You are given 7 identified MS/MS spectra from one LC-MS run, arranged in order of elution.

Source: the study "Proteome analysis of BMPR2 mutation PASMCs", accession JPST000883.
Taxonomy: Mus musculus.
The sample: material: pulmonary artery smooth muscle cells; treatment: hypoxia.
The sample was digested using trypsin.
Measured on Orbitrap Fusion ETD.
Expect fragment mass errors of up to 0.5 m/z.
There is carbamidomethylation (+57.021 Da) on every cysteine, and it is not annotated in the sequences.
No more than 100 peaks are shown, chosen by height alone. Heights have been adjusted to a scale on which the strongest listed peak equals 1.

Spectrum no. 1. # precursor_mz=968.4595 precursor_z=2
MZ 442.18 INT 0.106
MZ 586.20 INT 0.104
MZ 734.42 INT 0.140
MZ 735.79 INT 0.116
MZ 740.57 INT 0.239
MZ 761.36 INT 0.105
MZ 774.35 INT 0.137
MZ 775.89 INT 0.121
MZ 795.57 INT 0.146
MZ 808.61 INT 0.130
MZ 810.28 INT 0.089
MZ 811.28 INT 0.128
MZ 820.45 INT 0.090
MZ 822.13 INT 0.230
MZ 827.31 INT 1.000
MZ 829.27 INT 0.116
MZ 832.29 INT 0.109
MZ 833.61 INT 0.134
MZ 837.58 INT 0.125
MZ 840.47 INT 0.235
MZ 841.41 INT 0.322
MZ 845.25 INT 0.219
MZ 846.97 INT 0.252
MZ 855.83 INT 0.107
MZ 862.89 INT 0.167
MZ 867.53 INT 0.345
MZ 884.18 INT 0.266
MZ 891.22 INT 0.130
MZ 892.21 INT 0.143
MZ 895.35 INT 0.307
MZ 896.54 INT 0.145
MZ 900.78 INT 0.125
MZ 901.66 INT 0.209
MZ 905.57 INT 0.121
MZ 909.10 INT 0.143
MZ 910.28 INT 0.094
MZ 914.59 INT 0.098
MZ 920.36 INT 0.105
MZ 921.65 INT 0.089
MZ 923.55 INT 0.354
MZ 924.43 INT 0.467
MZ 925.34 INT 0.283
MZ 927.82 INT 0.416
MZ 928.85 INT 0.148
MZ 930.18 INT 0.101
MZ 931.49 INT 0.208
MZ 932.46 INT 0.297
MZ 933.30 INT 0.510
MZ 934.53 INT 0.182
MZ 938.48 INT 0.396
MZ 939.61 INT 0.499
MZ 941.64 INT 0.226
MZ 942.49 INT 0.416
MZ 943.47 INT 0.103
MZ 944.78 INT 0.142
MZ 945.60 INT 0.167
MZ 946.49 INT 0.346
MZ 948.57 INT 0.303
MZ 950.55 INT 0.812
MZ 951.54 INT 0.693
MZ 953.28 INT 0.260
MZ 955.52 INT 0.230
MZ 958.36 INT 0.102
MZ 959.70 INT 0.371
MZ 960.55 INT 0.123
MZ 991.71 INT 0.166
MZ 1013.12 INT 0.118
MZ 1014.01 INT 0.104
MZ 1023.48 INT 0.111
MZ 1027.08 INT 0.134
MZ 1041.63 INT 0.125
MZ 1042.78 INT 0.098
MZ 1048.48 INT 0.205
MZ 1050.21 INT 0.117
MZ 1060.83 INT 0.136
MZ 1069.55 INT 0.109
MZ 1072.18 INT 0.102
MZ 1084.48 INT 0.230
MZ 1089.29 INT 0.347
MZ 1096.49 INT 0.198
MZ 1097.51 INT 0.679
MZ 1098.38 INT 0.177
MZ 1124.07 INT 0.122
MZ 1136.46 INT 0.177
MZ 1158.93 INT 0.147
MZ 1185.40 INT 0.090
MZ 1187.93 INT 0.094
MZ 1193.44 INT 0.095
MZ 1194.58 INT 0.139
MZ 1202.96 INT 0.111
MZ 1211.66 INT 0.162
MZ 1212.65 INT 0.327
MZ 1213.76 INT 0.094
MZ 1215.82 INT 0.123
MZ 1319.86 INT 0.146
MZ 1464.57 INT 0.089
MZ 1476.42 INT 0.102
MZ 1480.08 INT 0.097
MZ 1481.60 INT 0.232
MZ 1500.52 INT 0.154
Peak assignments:
ion	m/z
y6	734.42
b8-H2O	829.27
y7	833.61
y15++	867.53
y16++	933.30
b9-NH3	958.36
precursor-H2O++	959.70
y9	1089.29
Leading candidate: AMADEVTEKQVYDAHTK 99%

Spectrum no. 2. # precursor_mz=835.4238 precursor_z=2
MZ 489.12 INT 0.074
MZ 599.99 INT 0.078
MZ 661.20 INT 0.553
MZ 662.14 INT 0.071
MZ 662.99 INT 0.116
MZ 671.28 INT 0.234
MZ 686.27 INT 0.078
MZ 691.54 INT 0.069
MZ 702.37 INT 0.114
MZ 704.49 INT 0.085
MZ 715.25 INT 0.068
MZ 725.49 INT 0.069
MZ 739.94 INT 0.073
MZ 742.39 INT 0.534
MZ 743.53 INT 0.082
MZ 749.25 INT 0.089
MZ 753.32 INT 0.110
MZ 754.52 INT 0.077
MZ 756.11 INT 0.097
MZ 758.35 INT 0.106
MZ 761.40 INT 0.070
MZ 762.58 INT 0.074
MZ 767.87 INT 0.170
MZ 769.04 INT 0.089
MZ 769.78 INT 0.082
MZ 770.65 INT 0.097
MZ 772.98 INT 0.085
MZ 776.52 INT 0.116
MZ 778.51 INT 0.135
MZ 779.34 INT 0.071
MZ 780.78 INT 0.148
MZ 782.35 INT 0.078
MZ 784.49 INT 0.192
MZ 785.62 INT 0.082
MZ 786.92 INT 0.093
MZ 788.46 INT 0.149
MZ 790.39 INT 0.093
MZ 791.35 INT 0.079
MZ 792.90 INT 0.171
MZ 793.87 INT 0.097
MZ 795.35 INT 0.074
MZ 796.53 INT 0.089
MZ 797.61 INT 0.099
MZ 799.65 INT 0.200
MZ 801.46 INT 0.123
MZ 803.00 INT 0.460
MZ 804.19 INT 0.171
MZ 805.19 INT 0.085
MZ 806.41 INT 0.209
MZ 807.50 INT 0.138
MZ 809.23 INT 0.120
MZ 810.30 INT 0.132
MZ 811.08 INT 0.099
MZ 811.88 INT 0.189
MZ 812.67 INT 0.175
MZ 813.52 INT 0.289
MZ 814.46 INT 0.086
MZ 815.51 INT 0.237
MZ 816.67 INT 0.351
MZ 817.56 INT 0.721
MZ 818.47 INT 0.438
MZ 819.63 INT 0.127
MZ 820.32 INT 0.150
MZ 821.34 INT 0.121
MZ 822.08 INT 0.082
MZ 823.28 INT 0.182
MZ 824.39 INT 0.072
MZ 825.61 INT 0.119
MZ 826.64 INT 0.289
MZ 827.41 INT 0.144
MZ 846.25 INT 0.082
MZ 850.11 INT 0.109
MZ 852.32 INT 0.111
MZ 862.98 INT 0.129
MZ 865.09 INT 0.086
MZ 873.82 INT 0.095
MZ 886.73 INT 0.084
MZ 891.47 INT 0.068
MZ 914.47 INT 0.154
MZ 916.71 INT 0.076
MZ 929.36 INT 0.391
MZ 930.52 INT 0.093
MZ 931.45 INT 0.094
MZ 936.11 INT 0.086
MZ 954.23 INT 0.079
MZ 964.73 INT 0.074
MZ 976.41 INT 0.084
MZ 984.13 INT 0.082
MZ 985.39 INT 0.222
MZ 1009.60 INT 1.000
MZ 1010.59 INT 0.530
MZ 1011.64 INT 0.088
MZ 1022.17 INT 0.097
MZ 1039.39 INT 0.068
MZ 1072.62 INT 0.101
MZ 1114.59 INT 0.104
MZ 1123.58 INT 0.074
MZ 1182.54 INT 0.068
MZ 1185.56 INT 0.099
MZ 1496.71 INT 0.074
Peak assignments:
ion	m/z
b4	489.12
b6	661.20
b6 isotope	662.14
b7	758.35
y6	784.49
y6 isotope	785.62
precursor-H2O++	826.64
y8	1009.60
y8 isotope	1010.59
Leading candidate: CEAQGDPKPLIQWK 85%

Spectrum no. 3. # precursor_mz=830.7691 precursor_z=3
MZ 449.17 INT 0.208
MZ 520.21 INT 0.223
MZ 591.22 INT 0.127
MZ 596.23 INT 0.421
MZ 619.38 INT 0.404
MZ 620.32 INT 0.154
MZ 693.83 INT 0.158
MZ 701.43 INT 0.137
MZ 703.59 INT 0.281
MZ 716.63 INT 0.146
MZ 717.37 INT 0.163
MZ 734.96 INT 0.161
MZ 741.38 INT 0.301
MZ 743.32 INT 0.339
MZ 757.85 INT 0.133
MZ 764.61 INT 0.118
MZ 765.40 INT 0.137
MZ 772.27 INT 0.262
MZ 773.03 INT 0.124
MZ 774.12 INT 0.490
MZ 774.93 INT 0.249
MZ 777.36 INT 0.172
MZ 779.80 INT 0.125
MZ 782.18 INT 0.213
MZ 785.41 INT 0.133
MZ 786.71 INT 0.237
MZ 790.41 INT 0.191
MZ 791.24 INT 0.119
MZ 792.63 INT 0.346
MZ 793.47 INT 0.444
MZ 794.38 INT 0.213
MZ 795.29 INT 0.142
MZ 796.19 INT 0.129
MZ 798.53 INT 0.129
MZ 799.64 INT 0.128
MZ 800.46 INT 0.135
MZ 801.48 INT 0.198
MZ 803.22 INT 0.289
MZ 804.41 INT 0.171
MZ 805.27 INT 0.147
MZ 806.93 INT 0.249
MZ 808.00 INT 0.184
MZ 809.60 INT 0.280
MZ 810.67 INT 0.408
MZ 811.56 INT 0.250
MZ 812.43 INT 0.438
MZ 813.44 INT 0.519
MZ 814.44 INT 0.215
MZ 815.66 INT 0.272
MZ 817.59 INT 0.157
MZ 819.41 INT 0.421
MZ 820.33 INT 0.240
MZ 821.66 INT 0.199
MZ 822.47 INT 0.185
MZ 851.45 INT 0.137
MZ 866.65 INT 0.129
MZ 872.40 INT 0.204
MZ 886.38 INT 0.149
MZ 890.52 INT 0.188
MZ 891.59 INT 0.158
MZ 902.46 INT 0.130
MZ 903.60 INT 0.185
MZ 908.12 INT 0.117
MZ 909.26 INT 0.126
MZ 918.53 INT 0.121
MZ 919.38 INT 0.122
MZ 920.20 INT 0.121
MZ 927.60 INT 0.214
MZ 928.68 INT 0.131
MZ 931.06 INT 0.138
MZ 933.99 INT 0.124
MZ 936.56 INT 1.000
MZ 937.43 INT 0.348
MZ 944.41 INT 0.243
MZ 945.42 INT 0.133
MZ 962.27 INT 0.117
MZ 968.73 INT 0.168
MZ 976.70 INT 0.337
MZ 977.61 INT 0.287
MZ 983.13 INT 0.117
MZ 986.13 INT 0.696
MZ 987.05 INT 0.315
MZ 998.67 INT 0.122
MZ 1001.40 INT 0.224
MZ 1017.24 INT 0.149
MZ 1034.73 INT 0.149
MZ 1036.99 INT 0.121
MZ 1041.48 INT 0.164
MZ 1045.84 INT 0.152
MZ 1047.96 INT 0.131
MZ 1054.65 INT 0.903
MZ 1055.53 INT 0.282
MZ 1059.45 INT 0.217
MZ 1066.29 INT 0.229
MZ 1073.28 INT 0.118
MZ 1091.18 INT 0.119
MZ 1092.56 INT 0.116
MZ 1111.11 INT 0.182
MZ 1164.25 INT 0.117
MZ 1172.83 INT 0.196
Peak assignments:
ion	m/z
b6	619.38
b6 isotope	620.32
b13++	716.63
y18+++	741.38
b14++	774.12
y20+++	793.47
y14++	908.12
y15++	936.56
y7	944.41
y7 isotope	945.42
b17++	976.70
y16++	986.13
y17++	1054.65
y8	1059.45
b19++	1091.18
y18++	1111.11
b20++	1172.83
Leading candidate: LGVLHVGQKLEEQDEFEKTYK 99%

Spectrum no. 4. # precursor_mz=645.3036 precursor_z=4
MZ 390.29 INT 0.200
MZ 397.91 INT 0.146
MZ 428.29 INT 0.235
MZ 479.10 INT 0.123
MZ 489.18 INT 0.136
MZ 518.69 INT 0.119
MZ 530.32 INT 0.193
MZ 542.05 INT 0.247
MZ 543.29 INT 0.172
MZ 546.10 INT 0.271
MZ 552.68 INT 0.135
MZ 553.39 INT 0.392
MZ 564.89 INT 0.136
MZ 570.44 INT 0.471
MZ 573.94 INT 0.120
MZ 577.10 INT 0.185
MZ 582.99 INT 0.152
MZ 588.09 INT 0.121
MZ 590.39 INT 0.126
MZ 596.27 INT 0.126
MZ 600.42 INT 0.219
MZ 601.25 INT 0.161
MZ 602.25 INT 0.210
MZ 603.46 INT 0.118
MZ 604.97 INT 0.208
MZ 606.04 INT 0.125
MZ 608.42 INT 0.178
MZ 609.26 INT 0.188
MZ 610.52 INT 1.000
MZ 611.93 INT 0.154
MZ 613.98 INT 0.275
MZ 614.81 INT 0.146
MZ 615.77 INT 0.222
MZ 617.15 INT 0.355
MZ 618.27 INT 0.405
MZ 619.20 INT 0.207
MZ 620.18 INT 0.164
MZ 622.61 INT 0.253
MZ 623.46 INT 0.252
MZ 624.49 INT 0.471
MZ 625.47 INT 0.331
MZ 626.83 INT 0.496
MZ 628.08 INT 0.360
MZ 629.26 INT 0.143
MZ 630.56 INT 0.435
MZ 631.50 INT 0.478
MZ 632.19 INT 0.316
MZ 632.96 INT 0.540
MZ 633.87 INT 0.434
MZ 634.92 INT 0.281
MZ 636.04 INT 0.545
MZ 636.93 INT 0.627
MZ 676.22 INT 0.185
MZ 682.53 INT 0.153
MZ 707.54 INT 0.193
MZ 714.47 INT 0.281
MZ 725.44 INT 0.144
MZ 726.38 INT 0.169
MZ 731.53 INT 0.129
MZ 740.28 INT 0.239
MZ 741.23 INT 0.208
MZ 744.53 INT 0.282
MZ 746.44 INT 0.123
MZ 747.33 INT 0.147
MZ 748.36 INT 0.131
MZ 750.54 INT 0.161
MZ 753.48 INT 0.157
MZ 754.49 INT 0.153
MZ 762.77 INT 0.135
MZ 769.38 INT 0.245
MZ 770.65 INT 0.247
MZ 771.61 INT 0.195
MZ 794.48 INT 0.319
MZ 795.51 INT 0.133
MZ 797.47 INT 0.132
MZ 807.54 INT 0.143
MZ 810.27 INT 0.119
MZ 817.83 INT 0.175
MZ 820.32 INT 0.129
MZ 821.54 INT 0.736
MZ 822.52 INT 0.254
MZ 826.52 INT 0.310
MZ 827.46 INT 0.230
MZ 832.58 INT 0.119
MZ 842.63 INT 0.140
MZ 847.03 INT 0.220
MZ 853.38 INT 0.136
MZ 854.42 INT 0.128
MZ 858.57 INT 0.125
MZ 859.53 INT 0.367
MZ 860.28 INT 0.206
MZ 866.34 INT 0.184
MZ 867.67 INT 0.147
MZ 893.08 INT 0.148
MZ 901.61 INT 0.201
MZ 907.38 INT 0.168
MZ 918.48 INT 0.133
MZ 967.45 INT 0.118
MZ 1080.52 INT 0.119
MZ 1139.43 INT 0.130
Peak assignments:
ion	m/z
y3	390.29
y4	489.18
b6	553.39
b12++	564.89
b13++	608.42
y5	618.27
y5 isotope	619.20
b7	624.49
b15++	707.54
y6	747.33
y13++	769.38
y14++	826.52
y7	907.38
Leading candidate: LAALALASSENSSTPEECEEVNEK 99%

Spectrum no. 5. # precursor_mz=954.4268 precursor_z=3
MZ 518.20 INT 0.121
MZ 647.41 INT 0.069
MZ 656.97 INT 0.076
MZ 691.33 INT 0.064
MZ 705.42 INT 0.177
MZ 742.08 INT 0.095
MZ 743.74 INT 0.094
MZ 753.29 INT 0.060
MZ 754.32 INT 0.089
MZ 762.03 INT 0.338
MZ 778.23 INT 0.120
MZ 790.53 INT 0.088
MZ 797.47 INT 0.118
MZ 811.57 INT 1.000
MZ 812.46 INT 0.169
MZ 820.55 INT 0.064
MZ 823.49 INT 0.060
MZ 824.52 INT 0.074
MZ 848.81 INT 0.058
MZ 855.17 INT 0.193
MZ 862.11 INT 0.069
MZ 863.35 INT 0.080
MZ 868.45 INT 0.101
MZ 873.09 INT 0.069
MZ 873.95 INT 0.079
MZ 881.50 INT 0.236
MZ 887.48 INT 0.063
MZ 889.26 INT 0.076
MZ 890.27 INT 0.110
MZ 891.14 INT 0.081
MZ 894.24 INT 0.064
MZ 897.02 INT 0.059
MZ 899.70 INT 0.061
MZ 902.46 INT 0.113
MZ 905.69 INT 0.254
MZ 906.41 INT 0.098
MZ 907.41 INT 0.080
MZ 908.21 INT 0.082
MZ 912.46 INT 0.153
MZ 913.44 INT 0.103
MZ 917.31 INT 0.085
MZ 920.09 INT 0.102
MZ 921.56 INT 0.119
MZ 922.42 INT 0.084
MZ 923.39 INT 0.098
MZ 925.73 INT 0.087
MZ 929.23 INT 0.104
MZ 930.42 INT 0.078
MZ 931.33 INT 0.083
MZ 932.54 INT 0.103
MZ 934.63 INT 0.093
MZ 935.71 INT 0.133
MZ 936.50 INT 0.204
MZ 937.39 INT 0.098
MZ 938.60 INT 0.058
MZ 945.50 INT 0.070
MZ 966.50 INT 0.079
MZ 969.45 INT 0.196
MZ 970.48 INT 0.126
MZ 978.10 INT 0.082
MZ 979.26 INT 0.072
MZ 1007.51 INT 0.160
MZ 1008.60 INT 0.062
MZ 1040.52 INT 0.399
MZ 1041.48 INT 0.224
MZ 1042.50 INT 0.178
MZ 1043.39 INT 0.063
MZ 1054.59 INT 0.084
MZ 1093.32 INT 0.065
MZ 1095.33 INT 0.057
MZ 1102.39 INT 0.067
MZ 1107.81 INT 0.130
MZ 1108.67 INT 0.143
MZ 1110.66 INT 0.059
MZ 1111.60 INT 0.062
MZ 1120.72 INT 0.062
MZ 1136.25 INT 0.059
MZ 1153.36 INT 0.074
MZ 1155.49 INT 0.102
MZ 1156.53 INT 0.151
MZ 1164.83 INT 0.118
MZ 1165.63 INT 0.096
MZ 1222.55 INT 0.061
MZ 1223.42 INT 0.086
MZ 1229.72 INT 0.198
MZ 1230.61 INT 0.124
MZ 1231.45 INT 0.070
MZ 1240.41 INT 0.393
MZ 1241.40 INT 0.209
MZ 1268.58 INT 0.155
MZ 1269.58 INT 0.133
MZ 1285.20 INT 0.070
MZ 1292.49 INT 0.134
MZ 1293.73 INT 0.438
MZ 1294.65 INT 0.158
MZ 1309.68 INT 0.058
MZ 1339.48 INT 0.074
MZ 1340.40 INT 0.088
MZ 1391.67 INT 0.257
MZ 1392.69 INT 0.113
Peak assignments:
ion	m/z
y5	647.41
b14++	705.42
b8	753.29
b15++	762.03
y6	778.23
b16++	811.57
b9	824.52
b17++	855.17
y7-H2O	889.26
b18++	912.46
b19++	978.10
b11	1054.59
y9	1153.36
b23++	1229.72
y10	1240.41
y10 isotope	1241.40
b24++	1293.73
y11	1339.48
Leading candidate: SSHSGPAEATEKNILVSDMEMNEQQE 99%

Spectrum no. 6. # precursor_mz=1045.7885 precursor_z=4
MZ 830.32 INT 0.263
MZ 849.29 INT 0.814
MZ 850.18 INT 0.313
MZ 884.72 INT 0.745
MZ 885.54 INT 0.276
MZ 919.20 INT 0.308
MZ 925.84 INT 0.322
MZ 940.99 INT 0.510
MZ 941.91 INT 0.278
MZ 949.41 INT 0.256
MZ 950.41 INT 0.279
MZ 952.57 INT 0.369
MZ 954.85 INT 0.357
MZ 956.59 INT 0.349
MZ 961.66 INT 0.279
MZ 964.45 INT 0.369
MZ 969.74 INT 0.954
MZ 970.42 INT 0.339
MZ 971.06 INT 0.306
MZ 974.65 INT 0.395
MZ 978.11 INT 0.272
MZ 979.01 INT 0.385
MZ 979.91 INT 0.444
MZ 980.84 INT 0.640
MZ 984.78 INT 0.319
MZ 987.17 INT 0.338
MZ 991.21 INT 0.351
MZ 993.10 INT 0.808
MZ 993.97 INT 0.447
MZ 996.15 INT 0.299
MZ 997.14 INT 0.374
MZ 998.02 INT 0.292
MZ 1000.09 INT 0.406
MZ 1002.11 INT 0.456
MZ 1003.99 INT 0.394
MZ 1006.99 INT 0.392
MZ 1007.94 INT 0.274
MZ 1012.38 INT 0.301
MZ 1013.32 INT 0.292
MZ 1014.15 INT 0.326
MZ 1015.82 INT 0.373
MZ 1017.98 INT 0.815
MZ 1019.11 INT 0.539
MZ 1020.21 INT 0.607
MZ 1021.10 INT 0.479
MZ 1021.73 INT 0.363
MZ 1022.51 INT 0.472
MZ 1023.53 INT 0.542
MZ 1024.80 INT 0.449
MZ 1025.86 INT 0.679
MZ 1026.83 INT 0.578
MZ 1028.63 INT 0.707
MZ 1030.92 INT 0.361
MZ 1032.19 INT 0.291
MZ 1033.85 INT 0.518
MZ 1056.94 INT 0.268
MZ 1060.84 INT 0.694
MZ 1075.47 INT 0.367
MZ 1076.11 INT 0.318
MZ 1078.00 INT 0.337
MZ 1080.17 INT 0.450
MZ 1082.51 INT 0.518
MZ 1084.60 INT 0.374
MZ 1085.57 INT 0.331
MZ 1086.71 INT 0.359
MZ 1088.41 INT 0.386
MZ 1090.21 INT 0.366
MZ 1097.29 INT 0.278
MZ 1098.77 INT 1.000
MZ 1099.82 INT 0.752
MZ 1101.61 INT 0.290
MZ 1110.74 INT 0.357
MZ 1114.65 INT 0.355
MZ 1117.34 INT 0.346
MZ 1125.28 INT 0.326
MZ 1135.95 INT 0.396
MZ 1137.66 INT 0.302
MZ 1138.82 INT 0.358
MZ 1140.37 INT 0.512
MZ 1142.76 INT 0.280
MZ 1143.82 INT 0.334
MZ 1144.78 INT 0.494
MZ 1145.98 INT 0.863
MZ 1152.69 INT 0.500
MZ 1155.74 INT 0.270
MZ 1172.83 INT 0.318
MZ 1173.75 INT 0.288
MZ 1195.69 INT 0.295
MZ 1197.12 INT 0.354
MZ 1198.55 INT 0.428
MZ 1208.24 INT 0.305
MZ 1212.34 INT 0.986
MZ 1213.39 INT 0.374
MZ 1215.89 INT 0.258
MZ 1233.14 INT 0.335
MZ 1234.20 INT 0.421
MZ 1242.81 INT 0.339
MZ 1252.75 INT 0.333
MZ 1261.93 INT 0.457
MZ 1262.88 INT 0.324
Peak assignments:
ion	m/z
y19++	1098.77
y21++	1212.34
b24++	1242.81
y22++	1261.93
Leading candidate: VAADTFTALKNPNAMLVNLEEGLAPTYQDVLYQAKQDK 90%

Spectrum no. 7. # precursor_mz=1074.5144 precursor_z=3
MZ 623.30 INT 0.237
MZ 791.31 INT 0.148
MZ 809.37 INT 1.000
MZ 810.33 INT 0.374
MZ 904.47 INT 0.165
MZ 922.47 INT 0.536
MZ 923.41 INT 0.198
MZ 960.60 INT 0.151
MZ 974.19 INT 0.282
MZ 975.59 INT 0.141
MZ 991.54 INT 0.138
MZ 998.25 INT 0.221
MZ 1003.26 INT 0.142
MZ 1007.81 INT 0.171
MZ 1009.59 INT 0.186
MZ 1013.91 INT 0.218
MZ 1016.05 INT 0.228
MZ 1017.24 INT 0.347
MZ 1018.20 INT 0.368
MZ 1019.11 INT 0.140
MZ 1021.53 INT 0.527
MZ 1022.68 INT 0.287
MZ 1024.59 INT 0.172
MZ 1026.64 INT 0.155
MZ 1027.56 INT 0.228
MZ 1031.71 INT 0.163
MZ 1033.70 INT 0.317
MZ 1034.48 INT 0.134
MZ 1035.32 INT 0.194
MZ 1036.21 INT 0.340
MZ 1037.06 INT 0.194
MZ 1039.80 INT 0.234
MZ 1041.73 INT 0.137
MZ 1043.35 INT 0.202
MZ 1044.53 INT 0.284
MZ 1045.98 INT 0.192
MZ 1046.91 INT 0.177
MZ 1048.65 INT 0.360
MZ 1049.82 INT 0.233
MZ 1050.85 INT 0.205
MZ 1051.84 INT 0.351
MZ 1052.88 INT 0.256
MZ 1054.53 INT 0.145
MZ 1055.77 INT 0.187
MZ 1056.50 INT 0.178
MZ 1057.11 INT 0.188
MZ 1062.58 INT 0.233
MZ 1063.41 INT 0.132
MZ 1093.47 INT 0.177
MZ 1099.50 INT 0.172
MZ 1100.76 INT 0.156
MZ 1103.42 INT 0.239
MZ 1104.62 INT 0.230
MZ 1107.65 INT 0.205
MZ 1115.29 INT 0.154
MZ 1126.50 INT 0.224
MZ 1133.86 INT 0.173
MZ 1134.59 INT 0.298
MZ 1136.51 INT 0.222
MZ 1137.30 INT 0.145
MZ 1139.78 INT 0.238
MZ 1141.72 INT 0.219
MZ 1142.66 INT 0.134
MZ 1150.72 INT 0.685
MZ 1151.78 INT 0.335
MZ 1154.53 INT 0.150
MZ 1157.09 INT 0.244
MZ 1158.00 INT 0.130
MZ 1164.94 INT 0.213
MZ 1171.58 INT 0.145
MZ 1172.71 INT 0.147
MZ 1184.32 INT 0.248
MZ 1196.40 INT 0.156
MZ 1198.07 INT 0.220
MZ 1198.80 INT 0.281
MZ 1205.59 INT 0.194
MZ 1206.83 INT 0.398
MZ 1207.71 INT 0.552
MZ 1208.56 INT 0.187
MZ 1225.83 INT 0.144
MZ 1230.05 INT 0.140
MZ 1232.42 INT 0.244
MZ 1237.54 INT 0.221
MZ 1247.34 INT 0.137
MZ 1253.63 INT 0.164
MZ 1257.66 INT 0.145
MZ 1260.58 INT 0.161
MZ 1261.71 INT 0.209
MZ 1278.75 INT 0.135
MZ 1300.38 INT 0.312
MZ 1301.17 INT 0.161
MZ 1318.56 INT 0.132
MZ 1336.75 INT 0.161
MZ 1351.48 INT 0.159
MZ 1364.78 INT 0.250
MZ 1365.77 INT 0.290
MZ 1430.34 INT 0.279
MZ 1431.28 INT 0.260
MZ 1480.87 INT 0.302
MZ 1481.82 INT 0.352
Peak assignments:
ion	m/z
y5	623.30
y6	809.37
y6 isotope	810.33
y7	922.47
y7 isotope	923.41
y8	1021.53
y8 isotope	1022.68
b18++	1044.53
y9	1134.59
b20++	1150.72
y10	1205.59
b22++	1300.38
y11	1336.75
b23++	1364.78
b24++	1430.34
b25++	1480.87
Leading candidate: MNLENVESFKQTDVYSMALVLWEMTSR 90%